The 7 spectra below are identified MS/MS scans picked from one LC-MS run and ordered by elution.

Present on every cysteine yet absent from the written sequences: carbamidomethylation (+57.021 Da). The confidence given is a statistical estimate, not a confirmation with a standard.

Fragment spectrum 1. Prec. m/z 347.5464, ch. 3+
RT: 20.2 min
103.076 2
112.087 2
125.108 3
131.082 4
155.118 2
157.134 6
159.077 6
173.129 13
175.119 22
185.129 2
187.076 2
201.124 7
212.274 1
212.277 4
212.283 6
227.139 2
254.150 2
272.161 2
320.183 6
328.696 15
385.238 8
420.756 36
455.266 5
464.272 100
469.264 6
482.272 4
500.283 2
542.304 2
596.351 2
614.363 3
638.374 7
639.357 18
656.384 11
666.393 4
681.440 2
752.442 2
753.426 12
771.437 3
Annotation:
* 175.119 = y(1) +R
* 656.384 = y(5)
* 328.696 = y(5)^2+
* 420.756 = y(7)^2+ +AL
* 464.272 = y(8)^2+ +S
* 201.124 = b(2) +LS
* 272.161 = b(3) +A
* 542.304 = y(4)-17
* 638.374 = y(5)-18
* 639.357 = y(5)-17
* 320.183 = y(5)-17^2+
* 752.442 = y(6)-17
* 455.266 = y(8)-18^2+
* 254.150 = b(3)-18
* 173.129 = a(2)
* 131.082 = internal SA-28
* 157.134 = internal AL-28
* 159.077 = internal SA
* 185.129 = internal AL
* 482.272 = internal PLRD
* 112.087 = imm. R-17
ID: LSALPLRDR
Conf.: 99%
Species: Homo sapiens

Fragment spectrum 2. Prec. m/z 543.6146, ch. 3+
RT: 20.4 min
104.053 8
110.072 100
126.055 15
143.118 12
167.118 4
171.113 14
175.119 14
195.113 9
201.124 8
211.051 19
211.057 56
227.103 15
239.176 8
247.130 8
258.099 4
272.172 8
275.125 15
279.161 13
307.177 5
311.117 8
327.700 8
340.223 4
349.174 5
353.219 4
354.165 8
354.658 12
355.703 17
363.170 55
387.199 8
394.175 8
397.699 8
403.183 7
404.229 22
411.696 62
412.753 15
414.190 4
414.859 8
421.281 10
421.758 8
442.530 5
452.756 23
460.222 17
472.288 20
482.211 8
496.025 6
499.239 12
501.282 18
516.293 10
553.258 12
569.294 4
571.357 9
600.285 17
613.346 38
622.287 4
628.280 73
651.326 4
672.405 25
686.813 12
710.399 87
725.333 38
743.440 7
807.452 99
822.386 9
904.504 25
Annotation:
* 175.119 = y(1) +R
* 516.293 = y(4) +PPF
* 613.346 = y(5) +P
* 307.177 = y(5)^2+
* 710.399 = y(6) +P
* 355.703 = y(6)^2+
* 807.452 = y(7) +P
* 404.229 = y(7)^2+
* 904.504 = y(8) +P
* 452.756 = y(8)^2+
* 501.282 = y(9)^2+ +P
* 499.239 = b(6)
* 628.280 = b(7) +E
* 725.333 = b(8) +P
* 363.170 = b(8)^2+
* 822.386 = b(9) +P
* 411.696 = b(9)^2+
* 460.222 = b(10)^2+ +P
* 482.211 = b(6)-17
* 354.165 = b(8)-18^2+
* 354.658 = b(8)-17^2+
* 403.183 = b(9)-17^2+
* 600.285 = a(7)
* 167.118 = internal PP-28
* 195.113 = internal PP
* 227.103 = internal EP
ID: GGRGGNEPPPPPPPFR
Conf.: 99%
Species: Homo sapiens

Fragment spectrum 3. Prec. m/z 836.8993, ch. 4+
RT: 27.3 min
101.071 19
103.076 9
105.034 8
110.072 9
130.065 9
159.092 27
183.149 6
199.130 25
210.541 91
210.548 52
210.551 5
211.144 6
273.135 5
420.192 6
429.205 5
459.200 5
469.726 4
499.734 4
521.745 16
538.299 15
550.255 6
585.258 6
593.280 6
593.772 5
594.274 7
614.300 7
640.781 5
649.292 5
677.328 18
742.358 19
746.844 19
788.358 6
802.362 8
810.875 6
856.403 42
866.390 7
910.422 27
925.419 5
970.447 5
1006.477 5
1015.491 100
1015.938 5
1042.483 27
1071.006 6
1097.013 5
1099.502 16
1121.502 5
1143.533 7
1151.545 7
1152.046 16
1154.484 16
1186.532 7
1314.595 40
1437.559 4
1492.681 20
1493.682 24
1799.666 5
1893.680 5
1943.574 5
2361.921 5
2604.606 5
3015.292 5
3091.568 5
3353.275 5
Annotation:
* 788.358 = y(7)
* 925.419 = y(8) +H
* 1154.484 = y(11) +GGD
* 1492.681 = y(14) +PLQ
* 746.844 = y(14)^2+
* 810.875 = y(15)^2+ +Q
* 910.422 = y(17)^2+ +AQ
* 1015.491 = y(19)^2+ +PI
* 677.328 = y(19)^3+
* 1151.545 = y(22)^2+ +GSQ
* 614.300 = b(5)
* 742.358 = b(6) +Q
* 856.403 = b(7) +N
* 1042.483 = b(8) +W
* 521.745 = b(8)^2+
* 1099.502 = b(9) +G
* 550.255 = b(9)^2+
* 1186.532 = b(10) +S
* 593.772 = b(10)^2+
* 1314.595 = b(11) +Q
* 802.362 = y(15)-17^2+
* 866.390 = y(16)-17^2+
* 1006.477 = y(19)-18^2+
* 1071.006 = y(20)-17^2+
* 420.192 = b(7)-17^2+
* 585.258 = b(10)-17^2+
* 649.292 = b(11)-17^2+
* 183.149 = internal PI-28
* 211.144 = internal PI
* 459.200 = internal WGSQ
* 538.299 = internal PIAQQ
* 101.071 = imm. Q
* 110.072 = imm. H
* 159.092 = imm. W
* 594.274 = b(10)^2+ isotope
* 1152.046 = y(22)^2+ isotope
* 1493.682 = y(14) isotope
ID: RQTNNQNWGSQPIAQQPLQGGDHSGNYGYK selected as M+1
Conf.: 90%
Species: Homo sapiens

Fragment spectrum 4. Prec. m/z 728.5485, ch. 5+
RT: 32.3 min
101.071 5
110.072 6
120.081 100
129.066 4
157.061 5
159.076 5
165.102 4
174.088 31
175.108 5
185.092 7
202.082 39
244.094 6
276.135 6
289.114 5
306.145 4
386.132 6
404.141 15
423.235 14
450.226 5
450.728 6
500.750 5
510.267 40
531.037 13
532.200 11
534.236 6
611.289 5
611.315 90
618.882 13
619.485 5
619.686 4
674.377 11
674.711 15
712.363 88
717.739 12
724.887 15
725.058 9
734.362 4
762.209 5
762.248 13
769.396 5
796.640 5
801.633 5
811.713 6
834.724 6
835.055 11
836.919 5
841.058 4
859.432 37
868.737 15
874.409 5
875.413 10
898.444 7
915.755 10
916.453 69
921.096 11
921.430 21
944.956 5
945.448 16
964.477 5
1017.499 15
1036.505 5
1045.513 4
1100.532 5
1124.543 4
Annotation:
* 423.235 = y(3) +TFR
* 510.267 = y(4) +S
* 611.315 = y(5) +T
* 712.363 = y(6) +T
* 859.432 = y(7) +F
* 916.453 = y(8) +G
* 1017.499 = y(9) +T
* 202.082 = b(2) +NS
* 289.114 = b(3) +S
* 404.141 = b(4) +D
* 532.200 = b(5) +Q
* 874.409 = b(27)^3+
* 898.444 = y(8)-18
* 1100.532 = y(10)-18
* 386.132 = b(4)-18
* 174.088 = a(2)
* 129.066 = internal AG
* 159.076 = internal SA
* 185.092 = internal SP
* 244.094 = internal DQ
* 306.145 = internal TGF
* 101.071 = imm. Q
* 110.072 = imm. H
* 120.081 = imm. F
ID: NSSDQSASGPAAGGHHQPLHQSPLSATTGFTTSTFR selected as M+1
Conf.: 85%
Species: Homo sapiens

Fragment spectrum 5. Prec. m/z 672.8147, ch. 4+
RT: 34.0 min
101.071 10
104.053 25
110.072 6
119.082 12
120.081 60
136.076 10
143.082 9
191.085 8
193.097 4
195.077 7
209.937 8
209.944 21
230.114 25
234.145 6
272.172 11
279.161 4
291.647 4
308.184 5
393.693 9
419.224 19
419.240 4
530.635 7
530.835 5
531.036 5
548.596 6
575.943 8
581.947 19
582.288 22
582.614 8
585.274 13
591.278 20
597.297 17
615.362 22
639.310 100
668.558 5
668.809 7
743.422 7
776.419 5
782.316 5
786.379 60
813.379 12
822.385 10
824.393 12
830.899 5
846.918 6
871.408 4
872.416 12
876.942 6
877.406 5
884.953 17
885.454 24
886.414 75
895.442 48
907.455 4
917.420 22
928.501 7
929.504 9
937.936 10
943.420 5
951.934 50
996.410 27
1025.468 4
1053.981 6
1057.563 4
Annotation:
* 234.145 = y(2) +SK
* 419.224 = y(4) +GQ
* 582.288 = y(5) +Y
* 291.647 = y(5)^2+
* 639.310 = y(6) +G
* 786.379 = y(7) +F
* 393.693 = y(7)^2+
* 917.420 = y(8) +M
* 846.918 = y(15)^2+
* 782.316 = b(6)
* 996.410 = b(8) +VD
* 822.385 = b(14)^2+
* 548.596 = b(14)^3+
* 886.414 = b(15)^2+ +Q
* 591.278 = b(15)^3+
* 951.934 = b(16)^2+ +M
* 1025.468 = b(17)^2+ +F
* 1053.981 = b(18)^2+ +G
* 813.379 = b(14)-18^2+
* 877.406 = b(15)-18^2+
* 943.420 = b(16)-17^2+
* 191.085 = a(2)
* 668.558 = precursor-17^4+
* 101.071 = imm. Q
* 104.053 = imm. M
* 110.072 = imm. H
* 120.081 = imm. F
* 136.076 = imm. Y
* 668.809 = precursor-17^4+ isotope
ID: SMEYRDVDHRLPGSQMFGYGQSK
Conf.: 90%
Species: Homo sapiens

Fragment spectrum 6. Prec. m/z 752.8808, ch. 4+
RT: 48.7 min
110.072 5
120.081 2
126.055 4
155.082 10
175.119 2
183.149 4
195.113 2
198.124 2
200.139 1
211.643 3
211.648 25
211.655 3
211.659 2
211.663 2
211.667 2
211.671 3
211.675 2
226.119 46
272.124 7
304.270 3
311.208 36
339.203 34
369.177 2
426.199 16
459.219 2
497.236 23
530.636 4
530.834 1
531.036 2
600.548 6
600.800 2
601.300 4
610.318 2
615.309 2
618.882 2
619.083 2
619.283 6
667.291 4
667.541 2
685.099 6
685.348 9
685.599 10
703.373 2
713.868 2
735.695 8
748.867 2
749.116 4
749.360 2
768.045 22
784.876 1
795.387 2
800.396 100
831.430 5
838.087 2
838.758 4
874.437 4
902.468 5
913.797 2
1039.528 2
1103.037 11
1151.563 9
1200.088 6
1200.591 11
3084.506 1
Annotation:
* 175.119 = y(1) +R
* 703.373 = y(6)
* 831.430 = y(7) +Q
* 902.468 = y(8) +A
* 1039.528 = y(9) +H
* 874.437 = y(15)^2+
* 1103.037 = y(20)^2+
* 735.695 = y(20)^3+
* 1151.563 = y(21)^2+ +P
* 768.045 = y(21)^3+
* 1200.088 = y(22)^2+ +P
* 800.396 = y(22)^3+
* 838.087 = y(23)^3+ +I
* 685.099 = y(26)^4+ +PGA
* 272.124 = b(2) +[Carbamyl]-DL
* 369.177 = b(3) +P
* 426.199 = b(4) +G
* 497.236 = b(5) +A
* 610.318 = b(6) +I
* 155.082 = internal PG
* 195.113 = internal PP
* 226.119 = internal PGA
* 339.203 = internal LPGA
* 110.072 = imm. H
* 685.348 = y(26)^4+ isotope
* 685.599 = y(26)^4+ 2nd isotope
* 1200.591 = y(22)^2+ isotope
ID: [Carbamyl]-DLPGAIPPPMSAAHQLQAMHAQSAELQR
Conf.: 99%
Species: Homo sapiens

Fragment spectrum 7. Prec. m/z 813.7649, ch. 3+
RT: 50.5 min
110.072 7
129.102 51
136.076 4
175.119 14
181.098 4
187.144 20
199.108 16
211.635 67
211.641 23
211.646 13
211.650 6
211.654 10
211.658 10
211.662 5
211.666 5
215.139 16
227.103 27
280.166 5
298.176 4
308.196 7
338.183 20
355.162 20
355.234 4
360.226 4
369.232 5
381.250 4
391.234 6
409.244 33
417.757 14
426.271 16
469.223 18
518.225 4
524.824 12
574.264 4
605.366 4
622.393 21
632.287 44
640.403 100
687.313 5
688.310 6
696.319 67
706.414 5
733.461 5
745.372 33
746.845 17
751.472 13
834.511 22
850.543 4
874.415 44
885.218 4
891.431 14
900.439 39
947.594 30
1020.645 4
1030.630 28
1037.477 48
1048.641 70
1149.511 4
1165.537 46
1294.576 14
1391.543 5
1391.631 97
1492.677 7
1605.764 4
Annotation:
* 175.119 = y(1) +R
* 338.183 = y(2) +Y
* 469.223 = y(3) +M
* 632.287 = y(4) +Y
* 745.372 = y(5) +L
* 874.415 = y(6) +E
* 1037.477 = y(7) +Y
* 1165.537 = y(8) +Q
* 1294.576 = y(9) +E
* 1391.631 = y(10) +P
* 696.319 = y(10)^2+
* 1492.677 = y(11) +T
* 746.845 = y(11)^2+
* 1605.764 = y(12) +L
* 900.439 = y(14)^2+ +PP
* 215.139 = b(2) +TL
* 640.403 = b(6)
* 369.232 = b(7)^2+ +P
* 834.511 = b(8) +P
* 417.757 = b(8)^2+
* 947.594 = b(9) +L
* 1048.641 = b(10) +T
* 524.824 = b(10)^2+
* 574.264 = y(8)-18^2+
* 687.313 = y(10)-18^2+
* 891.431 = y(14)-18^2+
* 211.641 = b(4)-18^2+
* 622.393 = b(6)-18
* 360.226 = b(7)-18^2+
* 409.244 = b(8)-17^2+
* 1030.630 = b(10)-18
* 187.144 = a(2)
* 1020.645 = a(10)
* 181.098 = internal PT-18
* 199.108 = internal PT
* 227.103 = internal PE
* 280.166 = internal PTV-18
* 298.176 = internal PTV
* 308.196 = internal PPL
* 355.162 = internal PEQ
* 426.271 = internal KPTV
* 518.225 = internal PEQY
* 605.366 = internal PTVPPL
* 136.076 = imm. Y
ID: TLKPTVPPLTPEQYELYMYR
Conf.: 99%
Species: Homo sapiens

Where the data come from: Taxon: Homo sapiens. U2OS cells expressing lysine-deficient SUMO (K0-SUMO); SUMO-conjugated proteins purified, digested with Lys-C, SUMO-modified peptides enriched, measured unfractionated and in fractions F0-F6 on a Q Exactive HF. Conditions of this sample: strain: U2OS; material: cells; extract: SUMO-modified peptides enriched; method: Q Exactive HF, fractionated; fraction: fraction 5. Ion dissociation was performed by HCD.